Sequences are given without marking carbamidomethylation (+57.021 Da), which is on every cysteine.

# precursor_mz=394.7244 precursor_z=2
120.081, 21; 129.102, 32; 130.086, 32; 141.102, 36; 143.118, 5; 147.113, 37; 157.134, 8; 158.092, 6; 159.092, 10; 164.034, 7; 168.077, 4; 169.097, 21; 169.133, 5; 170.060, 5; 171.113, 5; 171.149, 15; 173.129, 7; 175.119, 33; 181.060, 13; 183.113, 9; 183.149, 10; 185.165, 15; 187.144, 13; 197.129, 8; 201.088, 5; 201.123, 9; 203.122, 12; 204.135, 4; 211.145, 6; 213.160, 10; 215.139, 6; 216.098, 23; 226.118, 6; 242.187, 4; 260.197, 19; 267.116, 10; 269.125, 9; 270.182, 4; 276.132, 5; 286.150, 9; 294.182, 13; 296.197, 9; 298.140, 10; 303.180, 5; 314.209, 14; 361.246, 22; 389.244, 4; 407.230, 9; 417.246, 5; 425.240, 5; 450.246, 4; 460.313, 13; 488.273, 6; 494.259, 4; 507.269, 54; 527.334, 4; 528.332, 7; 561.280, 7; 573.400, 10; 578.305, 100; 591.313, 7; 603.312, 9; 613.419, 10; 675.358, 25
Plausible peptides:
1. LPAGFQR	0.99
Formula: C36H57N11O9
Calculated monoisotopic mass: 787.4341 Da
Share of listed intensity explained: 34%
Bond coverage: 6 of 6
Protein: Acetyl-coenzyme A carboxylase carboxyl transferase subunit beta (accD, B4EZF5)
Species: Proteus mirabilis
Measured neutral mass: 787.434 Da
Peak identities: 120.081 [imm F], 158.092 [y1-NH3], 175.119 [y1], 183.149 [a2], 211.145 [b2], 226.118 [int. PAG], 286.150 [y2-NH3], 303.180 [y2], 450.246 [y3], 507.269 [y4], 561.280 [y5-NH3], 578.305 [y5], 675.358 [y6]

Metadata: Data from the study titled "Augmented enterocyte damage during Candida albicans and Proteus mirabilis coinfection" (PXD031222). The study covers Candida albicans and Proteus mirabilis HI4320. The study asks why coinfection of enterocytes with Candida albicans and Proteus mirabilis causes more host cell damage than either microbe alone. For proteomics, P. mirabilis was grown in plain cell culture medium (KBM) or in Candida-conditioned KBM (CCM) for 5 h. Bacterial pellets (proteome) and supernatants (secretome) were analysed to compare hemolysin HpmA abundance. Enzymatic digestion was performed using trypsin. Instrument | Q Exactive HF.